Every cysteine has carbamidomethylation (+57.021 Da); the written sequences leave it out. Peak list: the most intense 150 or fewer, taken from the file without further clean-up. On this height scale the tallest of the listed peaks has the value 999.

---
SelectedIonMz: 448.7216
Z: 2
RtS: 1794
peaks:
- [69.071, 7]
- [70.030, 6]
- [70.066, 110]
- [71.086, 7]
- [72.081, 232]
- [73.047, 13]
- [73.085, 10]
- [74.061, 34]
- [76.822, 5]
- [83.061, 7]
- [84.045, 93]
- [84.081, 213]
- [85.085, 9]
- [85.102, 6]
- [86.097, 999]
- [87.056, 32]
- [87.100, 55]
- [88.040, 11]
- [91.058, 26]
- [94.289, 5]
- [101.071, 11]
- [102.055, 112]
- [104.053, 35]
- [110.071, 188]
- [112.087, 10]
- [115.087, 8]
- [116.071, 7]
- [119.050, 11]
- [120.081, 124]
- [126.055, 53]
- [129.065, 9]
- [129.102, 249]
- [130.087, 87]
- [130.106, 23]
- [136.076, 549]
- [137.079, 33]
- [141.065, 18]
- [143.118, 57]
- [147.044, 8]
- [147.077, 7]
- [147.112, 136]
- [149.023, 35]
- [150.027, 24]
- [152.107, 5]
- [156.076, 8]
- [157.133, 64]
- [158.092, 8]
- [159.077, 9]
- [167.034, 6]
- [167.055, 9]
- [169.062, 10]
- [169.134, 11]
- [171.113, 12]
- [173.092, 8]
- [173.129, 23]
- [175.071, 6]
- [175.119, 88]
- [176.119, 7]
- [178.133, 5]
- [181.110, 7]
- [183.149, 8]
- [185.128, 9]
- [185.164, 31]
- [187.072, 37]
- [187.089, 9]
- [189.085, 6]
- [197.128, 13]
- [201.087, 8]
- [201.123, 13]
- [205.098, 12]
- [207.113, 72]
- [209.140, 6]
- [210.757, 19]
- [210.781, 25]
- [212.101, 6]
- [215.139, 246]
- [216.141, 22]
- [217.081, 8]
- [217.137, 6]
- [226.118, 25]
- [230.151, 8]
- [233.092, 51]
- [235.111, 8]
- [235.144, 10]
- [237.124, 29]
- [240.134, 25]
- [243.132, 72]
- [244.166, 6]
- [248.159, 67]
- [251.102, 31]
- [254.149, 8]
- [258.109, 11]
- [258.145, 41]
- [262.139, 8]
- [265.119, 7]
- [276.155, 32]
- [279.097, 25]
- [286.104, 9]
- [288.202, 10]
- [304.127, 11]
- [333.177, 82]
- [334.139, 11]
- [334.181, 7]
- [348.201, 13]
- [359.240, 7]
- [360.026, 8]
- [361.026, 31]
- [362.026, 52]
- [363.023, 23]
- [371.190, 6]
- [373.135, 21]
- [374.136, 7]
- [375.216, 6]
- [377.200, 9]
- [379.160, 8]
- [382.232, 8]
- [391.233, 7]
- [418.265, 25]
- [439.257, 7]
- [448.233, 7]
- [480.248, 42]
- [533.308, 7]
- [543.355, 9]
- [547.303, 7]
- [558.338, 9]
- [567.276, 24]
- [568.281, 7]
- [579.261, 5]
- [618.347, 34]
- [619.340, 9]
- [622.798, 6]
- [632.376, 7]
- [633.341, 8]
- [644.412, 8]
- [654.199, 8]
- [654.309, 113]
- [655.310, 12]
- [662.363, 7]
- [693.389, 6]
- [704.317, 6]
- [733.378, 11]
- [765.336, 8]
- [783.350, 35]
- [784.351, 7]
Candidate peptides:
#1 LESSFGEK: 0.99
Modified residues: none
Theoretical neutral mass: 895.4287 Da
Precursor error: -0.1 ppm
Bond coverage: 7 of 7
Assigned peaks: 147.112 y1+; 276.155 y2+; 333.177 y3+; 480.248 y4+; 567.276 y5+; 654.309 y6+; 783.350 y7+; 243.132 b2+; 129.102 y1-H2O+; 130.087 y1-NH3+; 258.145 y2-H2O+; 765.336 y7-H2O+; 215.139 a2+; 147.077 internal SS-CO; 159.077 internal GE-CO; 169.062 internal GE-H2O; 175.071 internal SS; 187.072 internal GE; 189.085 internal ES-CO; 205.098 internal FG; 217.081 internal ES; 334.139 internal FGE; 379.160 internal SSFG; 84.045 Imm-E-H2O; 84.081 Imm-K-NH3; 86.097 Imm-L/I; 102.055 Imm-E; 120.081 Imm-F; 85.085 Imm-K-NH3 M+1; 87.100 Imm-L/I M+1; 130.106 y1-H2O+ M+1; 216.141 a2+ M+1; 334.181 y3+ M+1; 568.281 y5+ M+1; 655.310 y6+ M+1; 784.351 y7+ M+1

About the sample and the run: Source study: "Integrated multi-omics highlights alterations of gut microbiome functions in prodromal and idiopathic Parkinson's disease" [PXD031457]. Conditions of this sample: organism: human gut metagenome; material: feces. The peptides come from proteins digested with trypsin. The mass spectrometer was Q Exactive HF.